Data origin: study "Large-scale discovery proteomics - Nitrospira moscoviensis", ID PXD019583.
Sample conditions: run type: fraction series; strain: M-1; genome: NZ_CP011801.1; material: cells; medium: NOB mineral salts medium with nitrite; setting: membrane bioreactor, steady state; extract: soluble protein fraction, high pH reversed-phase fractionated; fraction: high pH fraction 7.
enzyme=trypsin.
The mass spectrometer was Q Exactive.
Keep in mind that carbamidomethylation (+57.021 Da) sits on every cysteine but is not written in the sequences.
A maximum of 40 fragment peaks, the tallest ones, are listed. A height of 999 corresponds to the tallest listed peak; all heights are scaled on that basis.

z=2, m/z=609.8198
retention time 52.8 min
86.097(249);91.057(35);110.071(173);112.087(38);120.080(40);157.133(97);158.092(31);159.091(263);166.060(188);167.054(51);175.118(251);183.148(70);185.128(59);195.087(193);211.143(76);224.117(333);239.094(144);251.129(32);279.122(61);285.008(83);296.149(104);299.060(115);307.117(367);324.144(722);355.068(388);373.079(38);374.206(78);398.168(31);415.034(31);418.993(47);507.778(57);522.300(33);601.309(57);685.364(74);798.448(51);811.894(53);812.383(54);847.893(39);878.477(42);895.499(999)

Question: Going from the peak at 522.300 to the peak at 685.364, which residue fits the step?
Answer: Between the peaks lies a gap of 163.064, matching tyrosine (Y), for which the residue mass is 163.063.

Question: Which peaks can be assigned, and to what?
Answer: {"y1 +R": 175.118, "y4 +YAI": 522.300, "y5 +Y": 685.364, "y6 +L": 798.448, "y7 +P": 895.499, "b2 +WH": 324.144, "y1-NH3": 158.092, "y7-NH3": 878.477, "a2": 296.149, "precursor-NH3²⁺": 601.309, "internal-AI-CO": 157.133, "internal-PL-CO": 183.148, "internal-AI": 185.128, "internal-PL": 211.143, "internal-PLY": 374.206, "internal-YYA": 398.168, "L/I immonium": 86.097, "H immonium": 110.071, "R-NH3 immonium": 112.087, "W immonium": 159.091}

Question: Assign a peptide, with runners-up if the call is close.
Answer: WHPLYYAIR (confidence 99%)

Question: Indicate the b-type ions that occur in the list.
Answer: b2.

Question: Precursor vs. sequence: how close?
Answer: The calculated m/z equals 609.8246; accordingly, the error equals -7.8 ppm.

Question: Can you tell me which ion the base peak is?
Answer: m/z 895.499 is assigned as y7, that is, the last 7 residues (PLYYAIR), charge 1+.